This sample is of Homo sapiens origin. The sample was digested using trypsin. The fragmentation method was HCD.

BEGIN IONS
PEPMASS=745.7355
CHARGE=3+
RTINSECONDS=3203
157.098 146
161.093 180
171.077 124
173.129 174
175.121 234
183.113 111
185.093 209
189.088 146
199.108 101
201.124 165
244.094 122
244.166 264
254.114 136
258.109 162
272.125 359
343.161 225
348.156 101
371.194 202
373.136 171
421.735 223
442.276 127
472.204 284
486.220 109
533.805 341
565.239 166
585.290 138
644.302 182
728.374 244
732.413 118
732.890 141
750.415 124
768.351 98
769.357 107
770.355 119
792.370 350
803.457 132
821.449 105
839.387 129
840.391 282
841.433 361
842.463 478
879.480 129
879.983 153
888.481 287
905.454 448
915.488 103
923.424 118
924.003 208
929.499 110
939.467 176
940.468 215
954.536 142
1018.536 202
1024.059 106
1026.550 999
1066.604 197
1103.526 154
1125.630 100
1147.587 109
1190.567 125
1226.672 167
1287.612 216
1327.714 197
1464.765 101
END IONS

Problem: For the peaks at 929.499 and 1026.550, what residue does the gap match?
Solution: Here the gap is 97.051, a match for proline (P) with its residue mass of 97.053.

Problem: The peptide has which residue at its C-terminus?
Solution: It is lysine (K).

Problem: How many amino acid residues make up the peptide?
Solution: Number of residues: 22.

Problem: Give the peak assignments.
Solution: 157.098 int PS-CO; 161.093 a2; 171.077 b2-H2O; 173.129 int TV-CO; 183.113 int TV-H2O; 185.093 int PS; 189.088 b2; 199.108 int PT; 201.124 int TV; 244.166 y2; 272.125 b3-H2O; 371.194 b4-H2O; 421.735 y8^2+; 585.290 int PSPTTT; 732.890 y14^2+; 842.463 y8; 879.480 y17-H2O^2+; 879.983 y17-H2O^2+ isotope; 888.481 y17^2+; 915.488 y18-NH3^2+; 924.003 y18^2+; 929.499 y9; 1024.059 y20^2+; 1026.550 y10; 1226.672 y12; 1327.714 y13; 1464.765 y14

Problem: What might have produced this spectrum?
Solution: TSTVAPTIHTTVPSPTTTPTPK, confident, 99%